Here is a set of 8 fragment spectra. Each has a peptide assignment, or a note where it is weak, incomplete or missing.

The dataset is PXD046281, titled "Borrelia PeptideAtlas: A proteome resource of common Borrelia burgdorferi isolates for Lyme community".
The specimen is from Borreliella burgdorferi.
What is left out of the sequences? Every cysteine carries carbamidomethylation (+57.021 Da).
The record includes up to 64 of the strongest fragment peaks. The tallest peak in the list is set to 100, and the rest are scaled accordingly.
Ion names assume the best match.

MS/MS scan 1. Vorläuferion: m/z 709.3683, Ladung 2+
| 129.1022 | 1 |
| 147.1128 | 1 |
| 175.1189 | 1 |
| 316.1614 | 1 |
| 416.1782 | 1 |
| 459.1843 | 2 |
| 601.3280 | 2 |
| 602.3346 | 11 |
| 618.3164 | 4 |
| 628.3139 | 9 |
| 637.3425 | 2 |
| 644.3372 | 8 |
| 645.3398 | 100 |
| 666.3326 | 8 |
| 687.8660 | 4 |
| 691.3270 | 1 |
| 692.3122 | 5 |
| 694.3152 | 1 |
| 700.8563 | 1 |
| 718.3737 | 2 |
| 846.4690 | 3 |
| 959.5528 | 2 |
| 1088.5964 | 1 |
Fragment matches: none made
Peptide call: unassigned

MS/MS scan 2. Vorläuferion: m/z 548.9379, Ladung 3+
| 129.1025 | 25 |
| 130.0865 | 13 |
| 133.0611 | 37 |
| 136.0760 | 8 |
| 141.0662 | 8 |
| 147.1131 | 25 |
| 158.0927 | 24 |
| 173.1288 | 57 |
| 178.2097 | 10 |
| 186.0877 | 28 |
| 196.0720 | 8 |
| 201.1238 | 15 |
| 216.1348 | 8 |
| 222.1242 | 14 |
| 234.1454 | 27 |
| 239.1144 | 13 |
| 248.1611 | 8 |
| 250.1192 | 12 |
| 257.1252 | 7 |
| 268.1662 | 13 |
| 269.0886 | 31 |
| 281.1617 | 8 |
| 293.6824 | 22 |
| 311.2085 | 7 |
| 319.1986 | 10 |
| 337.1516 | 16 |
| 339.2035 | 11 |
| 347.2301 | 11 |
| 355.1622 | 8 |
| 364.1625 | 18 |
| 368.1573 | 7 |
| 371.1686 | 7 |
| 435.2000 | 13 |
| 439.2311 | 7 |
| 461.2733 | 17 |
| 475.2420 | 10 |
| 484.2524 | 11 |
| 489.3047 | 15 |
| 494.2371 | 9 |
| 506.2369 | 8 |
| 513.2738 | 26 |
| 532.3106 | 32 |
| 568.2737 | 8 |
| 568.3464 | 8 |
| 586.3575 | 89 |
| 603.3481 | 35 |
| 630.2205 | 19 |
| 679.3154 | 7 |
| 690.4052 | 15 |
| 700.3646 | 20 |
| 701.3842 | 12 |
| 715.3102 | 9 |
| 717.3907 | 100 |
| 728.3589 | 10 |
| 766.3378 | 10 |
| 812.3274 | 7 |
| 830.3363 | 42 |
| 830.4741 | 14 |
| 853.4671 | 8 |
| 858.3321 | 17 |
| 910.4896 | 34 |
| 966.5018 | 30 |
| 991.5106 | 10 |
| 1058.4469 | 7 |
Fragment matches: 147.1131 is y(1) +K, 248.1611 is y(2) +T, 319.1986 is y(3) +A, 489.3047 is y(5) +GL, 586.3575 is y(6) +P, 293.6824 is y(6)++, 701.3842 is y(7) +D, 201.1238 is b(2) +SI, 439.2311 is b(4) +TH, 568.2737 is b(5) +E, 715.3102 is b(6) +M(ox), 830.3363 is b(7) +D, 1058.4469 is b(9) +LD, 129.1025 is y(1)-H2O, 130.0865 is y(1)-NH3, 568.3464 is y(6)-H2O, 766.3378 is b(7)-CH4SO, 812.3274 is b(7)-H2O, 173.1288 is a(2), 268.1662 is PGL internal, 339.2035 is PGLA internal, 368.1573 is THE internal
Peptide call: SITHEM(ox)DLDPGLATK selected as M+1 (prob. 0.99)

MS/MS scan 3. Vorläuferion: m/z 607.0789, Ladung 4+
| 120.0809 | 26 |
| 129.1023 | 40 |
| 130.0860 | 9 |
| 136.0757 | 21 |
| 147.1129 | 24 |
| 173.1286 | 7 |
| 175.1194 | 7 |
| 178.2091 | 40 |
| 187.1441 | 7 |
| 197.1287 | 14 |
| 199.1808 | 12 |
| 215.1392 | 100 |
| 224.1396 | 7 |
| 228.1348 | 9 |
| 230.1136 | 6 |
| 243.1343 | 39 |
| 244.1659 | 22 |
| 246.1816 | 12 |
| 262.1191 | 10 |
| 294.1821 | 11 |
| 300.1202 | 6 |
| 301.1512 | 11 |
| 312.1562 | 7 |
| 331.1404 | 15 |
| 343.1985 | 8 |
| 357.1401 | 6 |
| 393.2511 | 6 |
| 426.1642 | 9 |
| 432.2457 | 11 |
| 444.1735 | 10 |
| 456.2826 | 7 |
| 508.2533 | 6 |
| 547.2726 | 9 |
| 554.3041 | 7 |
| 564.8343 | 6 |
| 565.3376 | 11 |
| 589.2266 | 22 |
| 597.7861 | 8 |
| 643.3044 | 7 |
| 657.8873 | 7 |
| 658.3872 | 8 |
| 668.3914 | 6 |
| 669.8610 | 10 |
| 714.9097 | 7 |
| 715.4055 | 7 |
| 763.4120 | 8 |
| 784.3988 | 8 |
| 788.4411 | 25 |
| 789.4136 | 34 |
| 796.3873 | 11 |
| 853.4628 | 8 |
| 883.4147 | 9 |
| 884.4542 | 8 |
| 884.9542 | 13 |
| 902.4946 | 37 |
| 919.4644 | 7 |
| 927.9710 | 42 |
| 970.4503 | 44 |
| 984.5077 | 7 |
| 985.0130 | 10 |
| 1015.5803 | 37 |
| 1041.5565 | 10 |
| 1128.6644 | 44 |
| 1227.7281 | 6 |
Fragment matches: none made
Peptide call: unidentified

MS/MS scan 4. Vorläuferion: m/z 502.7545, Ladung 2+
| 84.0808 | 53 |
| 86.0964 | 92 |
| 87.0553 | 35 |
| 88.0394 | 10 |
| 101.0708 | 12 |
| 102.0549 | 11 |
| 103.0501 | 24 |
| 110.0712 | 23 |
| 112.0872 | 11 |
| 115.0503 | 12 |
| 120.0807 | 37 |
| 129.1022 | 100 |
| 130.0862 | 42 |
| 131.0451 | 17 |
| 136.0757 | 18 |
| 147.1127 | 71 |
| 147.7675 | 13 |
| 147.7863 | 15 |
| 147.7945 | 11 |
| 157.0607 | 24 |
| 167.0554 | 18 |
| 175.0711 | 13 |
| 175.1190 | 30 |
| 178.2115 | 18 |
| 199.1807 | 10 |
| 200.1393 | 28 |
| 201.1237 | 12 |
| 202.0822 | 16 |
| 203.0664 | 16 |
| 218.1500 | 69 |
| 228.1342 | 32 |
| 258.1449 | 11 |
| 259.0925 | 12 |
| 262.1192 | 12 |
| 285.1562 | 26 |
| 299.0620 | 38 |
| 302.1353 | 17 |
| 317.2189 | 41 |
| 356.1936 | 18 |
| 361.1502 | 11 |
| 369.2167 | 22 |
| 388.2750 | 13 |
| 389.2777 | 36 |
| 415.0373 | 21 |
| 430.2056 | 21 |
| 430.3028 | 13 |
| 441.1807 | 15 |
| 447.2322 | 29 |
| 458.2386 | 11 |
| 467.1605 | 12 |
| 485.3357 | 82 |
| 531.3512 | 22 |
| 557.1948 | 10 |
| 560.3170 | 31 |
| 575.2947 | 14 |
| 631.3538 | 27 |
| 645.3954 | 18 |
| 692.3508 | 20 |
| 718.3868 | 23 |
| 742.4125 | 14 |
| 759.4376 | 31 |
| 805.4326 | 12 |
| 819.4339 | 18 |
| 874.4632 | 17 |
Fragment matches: 147.1127 is y(1) +K, 218.1500 is y(2) +A, 317.2189 is y(3) +V, 430.3028 is y(4) +I, 531.3512 is y(5) +T, 645.3954 is y(6) +N, 759.4376 is y(7) +N, 874.4632 is y(8) +D, 129.1022 is y(1)-H2O, 130.0862 is y(1)-NH3, 200.1393 is y(2)-H2O, 201.1237 is y(2)-NH3, 742.4125 is y(7)-NH3, 102.0549 is a(1), 84.0808 is immonium K-NH3, 86.0964 is immonium L/I, 87.0553 is immonium N, 88.0394 is immonium D
Peptide call: (ac)-SDNNTIVAK selected as M+1 (prob. 0.90)

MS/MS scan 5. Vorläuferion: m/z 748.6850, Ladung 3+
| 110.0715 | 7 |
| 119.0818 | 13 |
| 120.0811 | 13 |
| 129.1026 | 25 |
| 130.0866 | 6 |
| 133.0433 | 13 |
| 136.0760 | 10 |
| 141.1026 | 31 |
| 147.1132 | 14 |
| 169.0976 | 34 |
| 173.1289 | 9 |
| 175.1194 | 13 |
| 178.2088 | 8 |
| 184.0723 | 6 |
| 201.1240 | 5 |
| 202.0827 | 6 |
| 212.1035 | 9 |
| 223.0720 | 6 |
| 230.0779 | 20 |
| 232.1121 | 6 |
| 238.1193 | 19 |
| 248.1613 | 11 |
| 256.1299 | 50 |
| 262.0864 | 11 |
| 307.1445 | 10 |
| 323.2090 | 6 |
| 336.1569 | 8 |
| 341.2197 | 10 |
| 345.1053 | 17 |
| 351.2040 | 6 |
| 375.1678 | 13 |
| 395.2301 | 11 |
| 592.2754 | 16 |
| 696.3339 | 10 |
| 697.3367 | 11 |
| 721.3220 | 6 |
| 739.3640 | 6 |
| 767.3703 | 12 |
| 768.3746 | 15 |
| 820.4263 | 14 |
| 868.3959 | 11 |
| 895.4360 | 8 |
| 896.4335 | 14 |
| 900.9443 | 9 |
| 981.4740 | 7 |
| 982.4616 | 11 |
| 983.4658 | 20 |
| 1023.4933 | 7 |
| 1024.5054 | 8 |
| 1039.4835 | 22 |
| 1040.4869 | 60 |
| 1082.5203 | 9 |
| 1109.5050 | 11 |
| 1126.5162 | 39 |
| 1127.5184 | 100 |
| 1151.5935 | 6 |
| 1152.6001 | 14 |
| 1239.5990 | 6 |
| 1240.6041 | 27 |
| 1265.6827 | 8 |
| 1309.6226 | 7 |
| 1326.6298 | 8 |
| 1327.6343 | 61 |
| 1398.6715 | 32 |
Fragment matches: none made
Peptide call: unknown

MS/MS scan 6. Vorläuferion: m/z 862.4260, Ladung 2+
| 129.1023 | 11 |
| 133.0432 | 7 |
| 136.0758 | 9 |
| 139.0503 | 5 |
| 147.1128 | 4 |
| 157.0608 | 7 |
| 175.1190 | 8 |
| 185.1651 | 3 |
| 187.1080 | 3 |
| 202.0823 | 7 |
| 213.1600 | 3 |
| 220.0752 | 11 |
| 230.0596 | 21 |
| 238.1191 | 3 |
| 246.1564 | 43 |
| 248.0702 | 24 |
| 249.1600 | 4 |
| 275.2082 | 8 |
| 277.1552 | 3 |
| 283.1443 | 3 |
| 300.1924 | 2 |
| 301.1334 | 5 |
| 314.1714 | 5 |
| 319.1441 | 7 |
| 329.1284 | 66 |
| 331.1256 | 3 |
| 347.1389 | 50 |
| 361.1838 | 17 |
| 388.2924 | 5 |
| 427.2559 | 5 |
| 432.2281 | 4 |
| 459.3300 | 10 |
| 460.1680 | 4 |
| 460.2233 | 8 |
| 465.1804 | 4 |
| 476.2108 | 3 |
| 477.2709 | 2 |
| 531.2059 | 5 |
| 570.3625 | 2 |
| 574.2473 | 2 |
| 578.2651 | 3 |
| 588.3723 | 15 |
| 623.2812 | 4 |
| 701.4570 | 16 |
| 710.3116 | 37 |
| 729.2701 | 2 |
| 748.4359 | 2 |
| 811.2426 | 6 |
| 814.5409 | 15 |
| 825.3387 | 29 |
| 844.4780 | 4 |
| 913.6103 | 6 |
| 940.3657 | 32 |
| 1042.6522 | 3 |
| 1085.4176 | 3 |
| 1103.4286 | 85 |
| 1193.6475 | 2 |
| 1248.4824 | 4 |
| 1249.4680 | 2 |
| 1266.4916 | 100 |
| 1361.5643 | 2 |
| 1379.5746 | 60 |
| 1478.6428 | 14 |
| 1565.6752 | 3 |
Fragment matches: none made
Peptide call: no peptide assigned

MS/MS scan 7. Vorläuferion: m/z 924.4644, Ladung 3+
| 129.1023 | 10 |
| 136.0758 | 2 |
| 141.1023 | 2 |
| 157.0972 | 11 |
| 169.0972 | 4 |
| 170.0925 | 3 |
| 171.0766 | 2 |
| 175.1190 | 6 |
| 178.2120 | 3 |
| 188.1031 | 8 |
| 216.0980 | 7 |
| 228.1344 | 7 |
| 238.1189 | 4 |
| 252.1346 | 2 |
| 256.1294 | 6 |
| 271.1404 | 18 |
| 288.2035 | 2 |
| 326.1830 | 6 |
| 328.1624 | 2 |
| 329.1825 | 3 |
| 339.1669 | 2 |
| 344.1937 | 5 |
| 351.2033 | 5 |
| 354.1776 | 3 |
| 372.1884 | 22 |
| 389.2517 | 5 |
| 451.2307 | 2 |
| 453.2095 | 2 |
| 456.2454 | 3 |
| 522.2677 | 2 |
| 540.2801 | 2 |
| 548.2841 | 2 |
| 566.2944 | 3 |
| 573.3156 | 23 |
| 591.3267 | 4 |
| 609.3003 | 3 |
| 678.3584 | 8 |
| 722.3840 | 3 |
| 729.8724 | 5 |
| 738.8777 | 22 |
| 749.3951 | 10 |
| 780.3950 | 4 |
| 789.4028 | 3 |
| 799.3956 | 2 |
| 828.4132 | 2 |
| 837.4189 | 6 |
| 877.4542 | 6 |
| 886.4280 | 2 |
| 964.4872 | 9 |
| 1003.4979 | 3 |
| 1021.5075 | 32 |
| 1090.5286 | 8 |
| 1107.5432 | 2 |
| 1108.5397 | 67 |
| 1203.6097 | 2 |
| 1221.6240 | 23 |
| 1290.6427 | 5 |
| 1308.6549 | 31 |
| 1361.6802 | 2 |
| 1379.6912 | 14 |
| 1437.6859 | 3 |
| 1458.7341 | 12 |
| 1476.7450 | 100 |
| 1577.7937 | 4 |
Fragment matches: 175.1190 is y(1) +R, 288.2035 is y(2) +L, 389.2517 is y(3) +T, 591.3267 is y(4) +W(ox), 678.3584 is y(5) +S, 749.3951 is y(6) +A, 877.4542 is y(7) +Q, 964.4872 is y(8) +S, 1021.5075 is y(9) +G, 1108.5397 is y(10) +S, 1221.6240 is y(11) +L, 1308.6549 is y(12) +S, 1379.6912 is y(13) +A, 1476.7450 is y(14) +P, 738.8777 is y(14)++, 1577.7937 is y(15) +T, 789.4028 is y(15)++, 540.2801 is b(10)++, 573.3156 is y(4)-H2O, 1003.4979 is y(9)-H2O, 1090.5286 is y(10)-H2O, 1203.6097 is y(11)-H2O, 1290.6427 is y(12)-H2O, 1361.6802 is y(13)-H2O, 1458.7341 is y(14)-H2O, 729.8724 is y(14)-H2O++, 780.3950 is y(15)-H2O++, 141.1023 is PA-CO internal, 169.0972 is PA internal, 188.1031 is SQ-CO internal, 216.0980 is SQ internal, 238.1189 is PAS-H2O internal, 256.1294 is PAS internal, 456.2454 is PASLS internal
Peptide call: (pyro)-EELGMQPAKIN(deam)TPASLSGSQASW(ox)TLR (prob. 0.55) / (pyro)-EELGMQPAKINTPASLSGSQASW(ox)TLR selected as M+1 (prob. 0.30) / (pyro)-EELGMQ(deam)PAKINTPASLSGSQASW(ox)TLR (prob. 0.05)
Deamidation and a 13C precursor both add about 1 Da.

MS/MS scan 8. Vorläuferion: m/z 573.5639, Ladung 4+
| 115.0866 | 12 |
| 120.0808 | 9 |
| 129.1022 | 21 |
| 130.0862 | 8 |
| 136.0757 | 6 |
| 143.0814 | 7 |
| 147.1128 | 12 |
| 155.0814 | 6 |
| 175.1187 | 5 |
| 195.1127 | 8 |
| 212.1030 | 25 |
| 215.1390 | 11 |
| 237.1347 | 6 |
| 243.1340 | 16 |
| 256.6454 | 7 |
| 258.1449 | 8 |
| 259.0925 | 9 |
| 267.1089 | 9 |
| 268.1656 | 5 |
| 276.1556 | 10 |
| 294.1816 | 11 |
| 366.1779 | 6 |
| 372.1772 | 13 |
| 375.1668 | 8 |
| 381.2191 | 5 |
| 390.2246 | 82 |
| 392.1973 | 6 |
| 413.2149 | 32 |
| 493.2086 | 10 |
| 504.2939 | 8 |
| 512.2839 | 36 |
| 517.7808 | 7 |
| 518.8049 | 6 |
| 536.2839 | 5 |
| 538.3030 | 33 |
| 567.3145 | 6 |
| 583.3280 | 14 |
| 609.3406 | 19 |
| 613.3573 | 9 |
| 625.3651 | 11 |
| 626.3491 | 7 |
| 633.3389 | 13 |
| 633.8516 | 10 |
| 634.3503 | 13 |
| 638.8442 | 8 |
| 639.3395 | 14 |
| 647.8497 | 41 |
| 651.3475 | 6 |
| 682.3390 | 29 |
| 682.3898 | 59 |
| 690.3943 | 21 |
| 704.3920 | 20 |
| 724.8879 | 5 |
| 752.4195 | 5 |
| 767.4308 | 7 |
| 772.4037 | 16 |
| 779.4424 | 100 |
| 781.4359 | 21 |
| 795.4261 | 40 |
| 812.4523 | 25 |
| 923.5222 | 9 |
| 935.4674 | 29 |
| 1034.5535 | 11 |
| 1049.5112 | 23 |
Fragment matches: none made
Peptide call: unidentified